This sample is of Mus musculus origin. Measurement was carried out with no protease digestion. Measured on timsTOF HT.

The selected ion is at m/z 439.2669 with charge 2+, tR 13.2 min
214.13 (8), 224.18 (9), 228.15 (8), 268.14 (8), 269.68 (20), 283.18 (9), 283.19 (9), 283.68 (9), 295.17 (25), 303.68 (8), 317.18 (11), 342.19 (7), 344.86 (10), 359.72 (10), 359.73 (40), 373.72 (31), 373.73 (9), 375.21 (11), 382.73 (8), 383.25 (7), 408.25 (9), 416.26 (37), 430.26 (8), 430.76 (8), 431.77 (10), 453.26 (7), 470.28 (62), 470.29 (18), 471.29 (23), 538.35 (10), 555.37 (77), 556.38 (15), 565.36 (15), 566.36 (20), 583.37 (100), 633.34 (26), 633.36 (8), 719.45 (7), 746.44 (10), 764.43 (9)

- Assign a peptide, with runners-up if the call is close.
  ARGGKLYL - 0.99

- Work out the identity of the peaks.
  b2 (228.15), b3-NH3 (268.14), b6-H2O 2+ (283.19), b6-NH3 2+ (283.68), y2 (295.17), b4 (342.19), b7 2+ (373.72), y3 (408.25), precursor-H2O 2+ (430.26), precursor-NH3 2+ (430.76), b5-NH3 (453.26), b5 (470.28), a6 (555.37), b6-H2O (565.36), b6 (583.37), y6-NH3 (633.36), b7 (746.44)

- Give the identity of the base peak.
  m/z 583.37 = b6; the first 6 residues (ARGGKL), charge 1+.